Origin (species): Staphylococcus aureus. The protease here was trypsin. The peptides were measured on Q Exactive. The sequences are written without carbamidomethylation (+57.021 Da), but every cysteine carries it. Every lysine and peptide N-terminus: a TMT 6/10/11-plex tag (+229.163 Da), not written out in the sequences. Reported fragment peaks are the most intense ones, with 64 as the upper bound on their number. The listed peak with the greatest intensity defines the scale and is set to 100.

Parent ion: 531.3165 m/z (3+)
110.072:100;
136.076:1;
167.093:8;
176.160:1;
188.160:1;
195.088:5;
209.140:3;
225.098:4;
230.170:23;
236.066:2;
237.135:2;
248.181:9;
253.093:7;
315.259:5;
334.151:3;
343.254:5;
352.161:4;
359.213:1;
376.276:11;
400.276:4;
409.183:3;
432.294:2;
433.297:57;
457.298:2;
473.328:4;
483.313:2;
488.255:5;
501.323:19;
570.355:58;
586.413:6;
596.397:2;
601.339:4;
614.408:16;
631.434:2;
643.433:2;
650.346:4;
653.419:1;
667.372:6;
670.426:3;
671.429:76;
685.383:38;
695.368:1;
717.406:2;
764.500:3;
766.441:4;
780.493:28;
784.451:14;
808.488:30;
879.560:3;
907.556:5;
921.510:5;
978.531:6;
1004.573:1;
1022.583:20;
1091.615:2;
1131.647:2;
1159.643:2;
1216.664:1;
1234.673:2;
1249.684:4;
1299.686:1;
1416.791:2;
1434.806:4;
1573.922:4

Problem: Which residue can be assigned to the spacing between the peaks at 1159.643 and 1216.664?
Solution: For a gap of 57.021, the match is glycine (G), with residue mass 57.021.

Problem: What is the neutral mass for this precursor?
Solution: Mass (neutral) 1590.928 Da, computed as (m/z − 1.00728) × 3.

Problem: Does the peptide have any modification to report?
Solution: None to report.

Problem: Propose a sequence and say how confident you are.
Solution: IGTIGHVDHGK
ID confidence: confident, 99%
Close rivals: none in contention

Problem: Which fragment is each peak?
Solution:
ion	m/z
imm(H)	110.07
GH-CO internal	167.09
GH internal	195.09
HV-CO internal	209.14
DH-CO internal	225.10
cleaved tag	230.17
HV internal	237.14
DH internal	253.09
a1	315.26
b1	343.25
HVD internal	352.16
y1	376.28
b2	400.28
GHVD internal	409.18
y2	433.30
a3	473.33
b3-H2O	483.31
b3	501.32
y3	570.36
a4	586.41
b4-H2O	596.40
b4	614.41
a5	643.43
b5-H2O	653.42
y4-H2O	667.37
b5	671.43
y4	685.38
y5-H2O	766.44
a6	780.49
y5	784.45
b6	808.49
a7	879.56
b7	907.56
y6	921.51
y7	978.53
b8-H2O	1004.57
b8	1022.58
y8	1091.62
a9	1131.65
b9	1159.64
b10	1216.66
y10	1249.68

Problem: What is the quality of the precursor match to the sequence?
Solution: The error is +1.8 ppm, given a calculated m/z of 531.3155.

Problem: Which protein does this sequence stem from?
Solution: Elongation factor Tu (tuf, P64028), residues 15 to 25.

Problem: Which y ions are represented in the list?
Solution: y1, y2, y3, y4, y5, y6, y7, y8 and y10.